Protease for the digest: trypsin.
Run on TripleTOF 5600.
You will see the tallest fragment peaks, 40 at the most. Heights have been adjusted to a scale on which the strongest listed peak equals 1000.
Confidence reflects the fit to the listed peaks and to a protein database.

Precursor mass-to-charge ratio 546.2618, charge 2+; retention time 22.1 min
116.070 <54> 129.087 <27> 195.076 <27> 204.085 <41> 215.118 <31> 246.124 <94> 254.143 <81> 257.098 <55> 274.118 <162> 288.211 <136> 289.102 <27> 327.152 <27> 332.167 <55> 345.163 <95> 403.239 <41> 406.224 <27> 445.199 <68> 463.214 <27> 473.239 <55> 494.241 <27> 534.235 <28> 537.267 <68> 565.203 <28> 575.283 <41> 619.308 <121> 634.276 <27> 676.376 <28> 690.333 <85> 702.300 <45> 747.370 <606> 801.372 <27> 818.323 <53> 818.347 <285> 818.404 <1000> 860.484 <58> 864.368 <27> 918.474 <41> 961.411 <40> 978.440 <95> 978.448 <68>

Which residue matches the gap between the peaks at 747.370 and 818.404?
The step is 71.034; alanine (A) has residue mass 71.037 and matches it.

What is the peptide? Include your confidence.
1. LC(+57.02)AGASEDIR (prob. 99%)

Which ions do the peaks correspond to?
- a2, 246.124
- b2, 274.118
- b3-H2O, 327.152
- b3, 345.163
- y3, 403.239
- precursor-H2O++, 537.267
- y5, 619.308
- y6, 690.333
- y7, 747.370
- y8-NH3, 801.372
- y8, 818.404
- y9-NH3, 961.411
- y9, 978.440

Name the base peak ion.
Assignment for m/z 818.404: y8, i.e. the last 8 residues (AGASEDIR), charge 1+.